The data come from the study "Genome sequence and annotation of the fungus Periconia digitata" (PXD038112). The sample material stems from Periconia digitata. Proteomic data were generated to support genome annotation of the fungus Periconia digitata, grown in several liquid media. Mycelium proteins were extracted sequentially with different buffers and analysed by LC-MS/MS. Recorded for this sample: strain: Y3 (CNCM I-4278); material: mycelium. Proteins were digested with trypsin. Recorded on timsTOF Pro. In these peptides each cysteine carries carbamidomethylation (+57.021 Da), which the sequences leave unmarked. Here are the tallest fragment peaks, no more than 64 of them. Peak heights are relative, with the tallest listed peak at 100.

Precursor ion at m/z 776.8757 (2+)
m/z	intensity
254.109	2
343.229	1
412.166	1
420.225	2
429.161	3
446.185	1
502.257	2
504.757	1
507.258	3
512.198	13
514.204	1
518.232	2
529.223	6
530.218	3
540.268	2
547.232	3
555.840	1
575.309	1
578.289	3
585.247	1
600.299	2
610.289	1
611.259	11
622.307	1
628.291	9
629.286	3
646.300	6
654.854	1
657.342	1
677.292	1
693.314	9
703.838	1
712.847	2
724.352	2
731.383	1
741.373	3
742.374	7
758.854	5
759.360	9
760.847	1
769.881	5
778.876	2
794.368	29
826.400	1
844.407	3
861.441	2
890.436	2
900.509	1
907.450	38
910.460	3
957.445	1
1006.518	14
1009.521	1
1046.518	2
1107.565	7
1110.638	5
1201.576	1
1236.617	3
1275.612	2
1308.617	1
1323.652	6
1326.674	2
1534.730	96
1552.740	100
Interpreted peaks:
- y4, 420.225
- y5, 507.258
- y6, 578.289
- y7, 693.314
- y8, 794.368
- y9, 907.450
- y10, 1006.518
- y11, 1107.565
- y12, 1236.617
- y14^2, 712.847
- b4, 446.185
- b5, 547.232
- b6, 646.300
- y12-NH3^2, 610.289
- y14-H2O^2, 703.838
- b4-NH3, 429.161
- b5-H2O, 529.223
- b6-H2O, 628.291
- b7-H2O, 741.373
- b9-H2O, 957.445
- parent, 1552.740
Top candidate: QTSETVLTDASAAMK
P(correct): 0.99
Modifications: none
Formula: C63H109N17O26S
Calculated mass: 1551.7450 Da
Mass error: -5.3 ppm
Share of listed intensity explained: 53%
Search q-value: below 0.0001
From protein: Mitochondrial 2-oxoglutarate/malate carrier protein (PDIGIT_LOCUS5249, A0A9W4UAR2)
Protein positions: 21-35
Protein's organism: Periconia digitata
Residues whose order the peaks leave open: T2-S3, A12-K15